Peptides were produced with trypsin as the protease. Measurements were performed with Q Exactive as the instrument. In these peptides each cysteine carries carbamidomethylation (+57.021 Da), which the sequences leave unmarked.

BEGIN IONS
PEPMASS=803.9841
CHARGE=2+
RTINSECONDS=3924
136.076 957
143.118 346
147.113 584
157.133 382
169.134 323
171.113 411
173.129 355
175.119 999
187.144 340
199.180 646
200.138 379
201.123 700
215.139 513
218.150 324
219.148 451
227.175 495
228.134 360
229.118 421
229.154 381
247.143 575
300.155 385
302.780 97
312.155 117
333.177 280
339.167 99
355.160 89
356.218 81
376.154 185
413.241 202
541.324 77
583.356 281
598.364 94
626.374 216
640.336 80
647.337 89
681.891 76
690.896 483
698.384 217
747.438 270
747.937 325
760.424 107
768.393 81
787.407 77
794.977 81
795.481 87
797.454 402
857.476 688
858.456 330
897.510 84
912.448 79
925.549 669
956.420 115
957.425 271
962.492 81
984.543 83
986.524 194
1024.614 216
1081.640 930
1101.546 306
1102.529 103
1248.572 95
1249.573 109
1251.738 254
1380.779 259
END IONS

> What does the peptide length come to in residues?
15 residues in total.

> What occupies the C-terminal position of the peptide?
The residue is leucine or isoleucine (L/I).

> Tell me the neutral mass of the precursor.
1605.954 Da, where the mass equals 2 times (m/z − 1.00728).

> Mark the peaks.
229.15 y2 | 698.38 y6 | 797.45 y7 | 925.55 y8 | 1081.64 y10 | 541.32 y10²⁺ | 1251.74 y12 | 626.37 y12²⁺ | 1380.78 y13 | 690.90 y13²⁺ | 747.44 y14²⁺ | 227.18 b2 | 356.22 b3 | 413.24 b4 | 1024.61 b10 | 681.89 y13-H2O²⁺ | 199.18 a2 | 794.98 precursor-H2O²⁺ | 228.13 internal-GLG | 300.16 internal-LEG | 747.94 y14²⁺+i | 795.48 precursor-H2O²⁺+i

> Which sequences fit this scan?
ILEGLGVKVDRPTPL
Posterior probability: 99%

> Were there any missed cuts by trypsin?
missed=1; after K8.

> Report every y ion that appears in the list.
y2, y6, y7, y8, y10, y12, y13 and y14.

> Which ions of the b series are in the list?
b2, b3, b4 and b10.